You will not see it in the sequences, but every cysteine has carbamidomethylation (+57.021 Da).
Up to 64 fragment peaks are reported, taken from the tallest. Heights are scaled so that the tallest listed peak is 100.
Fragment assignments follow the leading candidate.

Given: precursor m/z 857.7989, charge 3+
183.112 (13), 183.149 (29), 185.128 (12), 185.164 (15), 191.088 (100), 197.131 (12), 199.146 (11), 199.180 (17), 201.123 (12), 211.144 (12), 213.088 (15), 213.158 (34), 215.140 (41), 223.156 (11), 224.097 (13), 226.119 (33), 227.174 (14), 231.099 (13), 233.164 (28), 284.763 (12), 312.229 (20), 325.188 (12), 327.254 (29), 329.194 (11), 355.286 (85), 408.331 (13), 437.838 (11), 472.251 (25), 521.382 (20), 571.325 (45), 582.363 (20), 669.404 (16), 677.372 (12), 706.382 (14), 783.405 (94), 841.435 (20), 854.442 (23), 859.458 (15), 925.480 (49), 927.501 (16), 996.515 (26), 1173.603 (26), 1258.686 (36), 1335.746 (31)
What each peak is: 185.164 = a2; 213.158 = b2; 312.229 = b3; 472.251 = y4; 571.325 = y5; 582.363 = b6; 783.405 = y7; 854.442 = y8; 925.480 = y9; 996.515 = y10
Putative IDs: {"VLVVGNPANTNALIAQAAAPDVPAER": "good"}
Calculated monoisotopic mass: 2570.3816 Da; Error: -2.6 ppm; Cleavages seen: 9 of 25; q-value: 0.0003; Taxon: Streptomyces rimosus; Measured neutral mass: 2570.375 Da; Residues whose order the peaks leave open: V1-L2, V4-N6, P7-Q16, P20-D21, P23-R26

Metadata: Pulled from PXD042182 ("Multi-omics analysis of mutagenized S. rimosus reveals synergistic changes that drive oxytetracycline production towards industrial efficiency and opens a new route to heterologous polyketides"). Organism: Streptomyces rimosus subsp. rimosus. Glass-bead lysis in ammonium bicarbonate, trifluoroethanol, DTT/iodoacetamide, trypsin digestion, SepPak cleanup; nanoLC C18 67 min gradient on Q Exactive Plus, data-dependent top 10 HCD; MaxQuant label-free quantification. Recorded for this sample: material: cells. Proteolysis was carried out with trypsin. Fragments with a clear isotope pattern were recalculated as singly charged ions.